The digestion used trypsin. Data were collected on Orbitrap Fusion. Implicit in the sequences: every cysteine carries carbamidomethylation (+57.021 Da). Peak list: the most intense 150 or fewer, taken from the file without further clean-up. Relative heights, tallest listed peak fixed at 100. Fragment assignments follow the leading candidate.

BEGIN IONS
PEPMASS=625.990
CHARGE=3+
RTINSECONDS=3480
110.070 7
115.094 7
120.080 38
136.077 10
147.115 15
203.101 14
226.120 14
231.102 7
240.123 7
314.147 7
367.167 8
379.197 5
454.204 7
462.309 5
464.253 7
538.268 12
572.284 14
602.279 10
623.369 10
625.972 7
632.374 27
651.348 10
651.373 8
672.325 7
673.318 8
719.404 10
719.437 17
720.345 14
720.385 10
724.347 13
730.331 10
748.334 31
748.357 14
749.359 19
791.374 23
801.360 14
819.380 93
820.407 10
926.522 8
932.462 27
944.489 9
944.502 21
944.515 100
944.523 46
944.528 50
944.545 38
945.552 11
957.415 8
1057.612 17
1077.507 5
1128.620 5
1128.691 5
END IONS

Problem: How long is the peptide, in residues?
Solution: 17 amino acid residues.

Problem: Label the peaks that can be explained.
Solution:
147.115,y1 +K
632.374,y5
719.404,y6 +S
944.523,y8 +PQ
1057.612,y9 +L
1128.620,y10 +A
367.167,b4
454.204,b5 +S
748.334,b7 +FF
819.380,b8 +A
932.462,b9 +L
926.522,y8-H2O
464.253,y8-NH3^2
730.331,b7-H2O
801.360,b8-H2O
720.345,a7
226.120,PQ internal
651.348,PQSPQL internal
110.070,imm. H
120.080,imm. F

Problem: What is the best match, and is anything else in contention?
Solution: THAGSFFALPQSPQLFK
Reliability: almost certain

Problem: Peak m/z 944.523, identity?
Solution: For m/z 944.523, the assignment is y8: the last 8 residues (PQSPQLFK), charge 1+.

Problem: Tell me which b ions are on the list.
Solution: b4, b5, b7, b8 and b9.

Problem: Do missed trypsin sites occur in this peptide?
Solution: None present.

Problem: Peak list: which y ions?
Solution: y1, y5, y6, y8, y9 and y10.